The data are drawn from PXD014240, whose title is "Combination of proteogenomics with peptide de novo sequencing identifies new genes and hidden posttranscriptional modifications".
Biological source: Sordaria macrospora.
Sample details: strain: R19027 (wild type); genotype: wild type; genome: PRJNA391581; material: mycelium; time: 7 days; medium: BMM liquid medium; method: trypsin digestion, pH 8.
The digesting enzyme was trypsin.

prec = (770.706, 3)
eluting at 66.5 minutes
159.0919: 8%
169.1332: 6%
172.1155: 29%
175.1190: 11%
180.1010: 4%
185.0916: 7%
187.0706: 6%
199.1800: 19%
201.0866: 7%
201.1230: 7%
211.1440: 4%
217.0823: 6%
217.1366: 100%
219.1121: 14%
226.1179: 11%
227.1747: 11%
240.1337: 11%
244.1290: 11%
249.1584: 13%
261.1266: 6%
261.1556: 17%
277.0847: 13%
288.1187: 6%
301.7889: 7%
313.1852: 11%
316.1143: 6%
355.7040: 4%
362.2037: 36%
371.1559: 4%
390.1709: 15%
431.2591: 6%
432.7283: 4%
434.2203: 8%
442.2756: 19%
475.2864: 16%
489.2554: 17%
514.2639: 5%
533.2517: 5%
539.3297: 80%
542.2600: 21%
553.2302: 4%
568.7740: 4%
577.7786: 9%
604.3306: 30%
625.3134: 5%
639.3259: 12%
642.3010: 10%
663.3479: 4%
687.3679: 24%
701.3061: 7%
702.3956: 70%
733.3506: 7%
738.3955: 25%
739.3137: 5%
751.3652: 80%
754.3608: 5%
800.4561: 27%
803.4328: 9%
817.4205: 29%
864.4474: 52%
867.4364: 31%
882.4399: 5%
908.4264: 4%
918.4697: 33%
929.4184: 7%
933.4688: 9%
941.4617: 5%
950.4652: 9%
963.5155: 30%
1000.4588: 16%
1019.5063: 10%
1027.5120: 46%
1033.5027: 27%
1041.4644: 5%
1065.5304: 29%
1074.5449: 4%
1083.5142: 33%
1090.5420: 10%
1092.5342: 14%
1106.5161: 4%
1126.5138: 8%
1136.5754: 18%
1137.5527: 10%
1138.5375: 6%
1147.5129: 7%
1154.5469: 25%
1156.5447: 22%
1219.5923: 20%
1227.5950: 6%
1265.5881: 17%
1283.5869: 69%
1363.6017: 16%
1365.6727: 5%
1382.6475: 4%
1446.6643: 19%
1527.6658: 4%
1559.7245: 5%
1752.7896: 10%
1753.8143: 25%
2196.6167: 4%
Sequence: ILQHM(ox)VETDAEYIM(ox)ELTNK [high]
Mods: oxidation on M5 and oxidation on M14; Chemical formula: C99H160N24O35S2; Theoretical neutral mass: 2309.0919 Da; Cleavages seen: 13 of 18; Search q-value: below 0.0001; Protein match: UTP--glucose-1-phosphate uridylyltransferase (SMACR_04810, A0A8S8ZWD4); Taxon: Sordaria macrospora
Marked peaks: 187.0706: int(DA) | 199.1800: a2 | 201.0866: int(AE) | 217.0823: int(TD) | 227.1747: b2 | 244.1290: y2-17 | 261.1266: int(IM(ox)) | 261.1556: y2 | 277.0847: int(M(ox)E) | 288.1187: int(TDA) | 316.1143: int(DAE) | 362.2037: y3 | 390.1709: int(IM(ox)E) | 432.7283: y7^2 | 434.2203: b7^2 | 475.2864: y4 | 514.2639: y8^2 | 533.2517: b9-18^2 | 542.2600: b9^2 | 553.2302: int(EYIM(ox)) | 568.7740: b10-18^2 | 577.7786: b10^2 | 604.3306: y5 | 639.3259: b5 | 642.3010: b11^2 | 687.3679: y6-64 | 733.3506: y6-18 | 738.3955: b6 | 751.3652: y6 | 800.4561: y7-64 | 864.4474: y7 | 867.4364: b7 | 950.4652: b8-18 | 963.5155: y8-64 | 1027.5120: y8 | 1083.5142: b9 | 1138.5375: y9-18 | 1154.5469: b10 | 1156.5447: y9 | 1219.5923: b11-64 | 1227.5950: y10 | 1265.5881: b11-18 | 1283.5869: b11 | 1446.6643: b12 | 1559.7245: b13
Apparently also in the isolation window: MIPSKPMC(cam)VEAFTDYPPLGR, 3+, precursor 770.37. Ions: 175.1190: y1 | 442.2756: y4 | 539.3297: y5 | 702.3956: y6 | 817.4205: y7 | 918.4697: y8 | 1065.5304: y9 | 1136.5754: y10